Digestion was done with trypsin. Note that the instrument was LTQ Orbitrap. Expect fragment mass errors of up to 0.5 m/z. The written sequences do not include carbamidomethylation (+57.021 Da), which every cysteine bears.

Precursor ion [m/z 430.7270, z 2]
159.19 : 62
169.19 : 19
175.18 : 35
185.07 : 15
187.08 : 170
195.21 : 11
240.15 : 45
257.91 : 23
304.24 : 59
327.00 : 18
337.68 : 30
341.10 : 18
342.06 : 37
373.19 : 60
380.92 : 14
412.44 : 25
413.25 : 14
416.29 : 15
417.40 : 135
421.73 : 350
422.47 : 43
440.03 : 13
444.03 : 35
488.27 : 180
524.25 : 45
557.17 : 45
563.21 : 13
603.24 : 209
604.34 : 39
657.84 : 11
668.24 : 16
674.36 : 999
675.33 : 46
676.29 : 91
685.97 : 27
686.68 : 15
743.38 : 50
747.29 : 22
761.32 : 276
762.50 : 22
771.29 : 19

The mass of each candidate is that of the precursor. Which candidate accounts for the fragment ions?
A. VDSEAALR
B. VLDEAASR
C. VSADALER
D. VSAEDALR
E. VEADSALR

Choice C, VSADALER. b and y ions matched to peaks: 4 for A, 4 for B, 15 for C, 9 for D and 4 for E.

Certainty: 0.99
Peak annotations: 159.19 is a2; 175.18 is y1; 187.08 is b2; 240.15 is b3-H2O; 304.24 is y2; 337.68 is y6++; 373.19 is b4; 417.40 is y3; 421.73 is precursor-H2O++; 444.03 is b5; 488.27 is y4; 557.17 is b6; 603.24 is y5; 604.34 is y5 isotope; 674.36 is y6; 675.33 is y6 isotope; 743.38 is y7-H2O; 761.32 is y7; 762.50 is y7 isotope